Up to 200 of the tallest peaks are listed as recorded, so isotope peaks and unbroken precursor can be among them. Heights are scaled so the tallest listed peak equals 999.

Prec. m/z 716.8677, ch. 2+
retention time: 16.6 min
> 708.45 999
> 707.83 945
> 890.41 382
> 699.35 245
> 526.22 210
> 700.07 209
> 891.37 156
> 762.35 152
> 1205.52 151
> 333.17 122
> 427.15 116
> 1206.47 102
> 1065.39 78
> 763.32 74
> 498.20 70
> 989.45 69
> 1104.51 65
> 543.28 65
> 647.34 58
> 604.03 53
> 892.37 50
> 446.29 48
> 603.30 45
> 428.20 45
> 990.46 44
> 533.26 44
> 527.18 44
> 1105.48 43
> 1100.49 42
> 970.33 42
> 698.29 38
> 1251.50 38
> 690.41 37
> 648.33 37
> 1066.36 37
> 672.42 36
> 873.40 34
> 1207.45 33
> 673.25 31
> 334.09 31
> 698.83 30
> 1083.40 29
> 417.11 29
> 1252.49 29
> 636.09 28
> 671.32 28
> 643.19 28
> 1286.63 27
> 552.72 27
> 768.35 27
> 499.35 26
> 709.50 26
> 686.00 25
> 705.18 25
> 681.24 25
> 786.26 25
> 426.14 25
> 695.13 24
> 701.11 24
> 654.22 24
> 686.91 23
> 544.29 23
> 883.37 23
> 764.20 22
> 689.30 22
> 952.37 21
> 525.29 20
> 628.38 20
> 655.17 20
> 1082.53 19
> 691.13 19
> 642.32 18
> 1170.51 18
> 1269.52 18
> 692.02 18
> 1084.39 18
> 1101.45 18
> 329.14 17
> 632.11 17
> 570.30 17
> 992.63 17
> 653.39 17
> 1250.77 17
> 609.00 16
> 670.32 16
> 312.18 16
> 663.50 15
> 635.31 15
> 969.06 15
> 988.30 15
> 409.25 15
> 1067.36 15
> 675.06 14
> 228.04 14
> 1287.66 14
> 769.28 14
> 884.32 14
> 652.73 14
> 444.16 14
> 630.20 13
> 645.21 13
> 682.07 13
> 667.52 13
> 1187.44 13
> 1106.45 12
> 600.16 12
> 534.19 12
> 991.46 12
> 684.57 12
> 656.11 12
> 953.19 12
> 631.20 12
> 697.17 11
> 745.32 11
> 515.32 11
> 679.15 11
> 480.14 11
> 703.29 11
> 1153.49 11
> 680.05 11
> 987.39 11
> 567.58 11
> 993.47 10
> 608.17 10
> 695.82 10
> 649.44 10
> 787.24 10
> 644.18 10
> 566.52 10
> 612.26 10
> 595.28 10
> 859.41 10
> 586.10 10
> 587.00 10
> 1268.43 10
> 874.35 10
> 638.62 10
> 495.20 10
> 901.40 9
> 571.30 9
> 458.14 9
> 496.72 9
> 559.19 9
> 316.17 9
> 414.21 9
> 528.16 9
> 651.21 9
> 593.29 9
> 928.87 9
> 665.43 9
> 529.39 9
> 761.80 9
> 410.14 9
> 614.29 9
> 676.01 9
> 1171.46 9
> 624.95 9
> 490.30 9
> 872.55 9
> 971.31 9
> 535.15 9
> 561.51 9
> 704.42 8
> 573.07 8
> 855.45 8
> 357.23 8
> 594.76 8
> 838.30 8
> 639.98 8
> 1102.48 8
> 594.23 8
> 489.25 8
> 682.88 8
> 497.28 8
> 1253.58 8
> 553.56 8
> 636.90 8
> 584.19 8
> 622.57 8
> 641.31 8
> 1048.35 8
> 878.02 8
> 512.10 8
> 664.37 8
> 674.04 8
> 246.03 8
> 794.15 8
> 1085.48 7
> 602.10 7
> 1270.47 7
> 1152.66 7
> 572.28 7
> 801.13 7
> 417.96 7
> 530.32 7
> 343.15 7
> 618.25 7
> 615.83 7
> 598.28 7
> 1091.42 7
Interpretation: FHC(+57.02)ELVNSLSVK (very high, 99%)
Mods: carbamidomethylation on C3
Calculated mass: 1431.7180 Da
Intensity explained: 22%
Backbone bonds with an ion: 5 of 11
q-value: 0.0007
Organism: Homo sapiens
Residues the ladder does not order: F1-V6, S10-V11
Peaks accounted for:
m/z 333.17: y3
m/z 417.11: a3
m/z 427.15: b3-H2O
m/z 446.29: y4
m/z 533.26: y5
m/z 534.19: y5 isotope
m/z 647.34: y6
m/z 707.83: prec-H2O 2+
m/z 768.35: b6-H2O
m/z 769.28: b6-H2O isotope
m/z 786.26: b6
m/z 787.24: b6 isotope
m/z 883.37: b7-NH3
m/z 884.32: b7-NH3 isotope
m/z 1083.40: b9-NH3
m/z 1084.39: b9-NH3 isotope
m/z 1100.49: b9
m/z 1101.45: b9 isotope
m/z 1286.63: b11
m/z 1287.66: b11 isotope

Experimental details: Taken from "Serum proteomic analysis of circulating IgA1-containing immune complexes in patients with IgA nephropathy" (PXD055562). Species sampled: Homo sapiens. The study asks which serum proteins travel with IgA1 in circulating immune complexes in IgA nephropathy. Serum IgA1 from patients and healthy controls was purified and separated by size exclusion chromatography into three molecular forms: immune complexes, polymeric IgA1 and monomeric IgA1. Each form was proteolytically digested and its proteome profiled by LC-MS. Experimental condition: material: blood serum; extract: polymeric IgA1 fraction. Protein digestion was performed with trypsin. What were the spectra measured on? LTQ Orbitrap Velos. Low-resolution MS/MS; allow 0.5 m/z on fragment masses.